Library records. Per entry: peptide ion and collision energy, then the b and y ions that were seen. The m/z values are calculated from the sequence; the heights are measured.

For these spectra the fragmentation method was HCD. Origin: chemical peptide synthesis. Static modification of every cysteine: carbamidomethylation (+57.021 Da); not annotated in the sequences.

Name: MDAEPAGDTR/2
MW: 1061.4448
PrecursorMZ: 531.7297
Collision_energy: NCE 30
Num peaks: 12
175.119 1 y1
247.075 29 b2
276.167 21 y2
308.656 15 y6++
318.112 30 b3
447.154 10 b4
448.215 4 y4
519.252 5 y5
616.305 100 y6
745.348 9 y7
816.385 18 y8
931.412 12 y9

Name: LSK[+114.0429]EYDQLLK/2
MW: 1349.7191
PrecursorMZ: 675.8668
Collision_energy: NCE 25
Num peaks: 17
147.113 20 y1
201.123 9 b2
260.197 11 y2
443.261 18 b3
501.340 9 y4
572.304 12 b4
575.809 84 y8++
616.366 14 y5
619.325 100 y9++
779.430 27 y6
850.394 8 b6
908.472 53 y7
978.453 6 b7
1091.537 12 b8
1150.610 11 y8
1204.621 14 b9
1237.642 11 y9

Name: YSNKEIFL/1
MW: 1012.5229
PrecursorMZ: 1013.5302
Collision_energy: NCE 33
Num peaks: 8
251.103 12 b2
279.170 4 y2
365.146 14 b3
493.241 31 b4
622.283 100 b5
649.392 5 y5
735.367 38 b6
882.436 8 b7

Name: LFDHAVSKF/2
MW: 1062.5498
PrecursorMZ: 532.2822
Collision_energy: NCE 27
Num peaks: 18
166.086 78 y1
261.160 28 b2
294.181 22 y2
344.692 21 y6++
376.187 18 b3
381.213 34 y3
402.206 43 y7++
449.743 69 b8++
475.740 63 y8++
480.282 18 y4
513.246 22 b4
551.319 32 y5
584.283 59 b5
683.351 100 b6
688.378 35 y6
770.383 76 b7
898.478 27 b8
950.473 29 y8